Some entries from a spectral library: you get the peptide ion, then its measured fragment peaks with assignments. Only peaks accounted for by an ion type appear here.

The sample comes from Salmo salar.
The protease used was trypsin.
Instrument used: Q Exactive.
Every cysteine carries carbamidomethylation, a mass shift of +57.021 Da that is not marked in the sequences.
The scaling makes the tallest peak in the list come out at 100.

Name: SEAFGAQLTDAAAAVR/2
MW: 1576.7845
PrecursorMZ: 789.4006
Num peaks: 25
175.12 33 y1+
189.09 21 a2+
205.10 15 internal FG
217.08 85 b2+
270.11 16 b3-H2O+
276.13 24 internal AFG
288.12 76 b3+
345.23 11 y3+
416.26 23 y4+
474.20 8 b5-H2O+
487.30 17 y5+
545.23 8 b6-H2O+
558.34 77 y6+
673.37 36 y7+
774.41 94 y8+
869.49 4 y9-H2O+
887.49 85 y9+
997.55 13 y10-H2O+
998.53 33 y10-NH3+
1015.56 63 y10+
1086.59 33 y11+
1143.61 100 y12+
1290.68 17 y13+
1361.71 3 y14+
1362.72 4 y14+ isotope
ID confidence: near certain

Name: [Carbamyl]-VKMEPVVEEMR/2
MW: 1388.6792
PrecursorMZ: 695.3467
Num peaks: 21
175.12 9 y1+
254.15 5 b2-NH3+
271.18 5 b2+
306.16 14 y2+
389.19 6 internal KME
402.21 5 b3+
435.20 6 y3+
514.24 1 b4-NH3+
531.26 5 b4+
554.28 4 internal PVVEE
564.24 4 y4+
615.80 1 y10-NH3++
646.28 2 y5-NH3+
663.31 7 y5+
762.37 5 y6+
842.41 4 y7-NH3+
859.43 100 y7+
970.47 6 y8-H2O+
988.48 29 y8+
1119.52 49 y9+
1247.61 3 y10+
ID confidence: very likely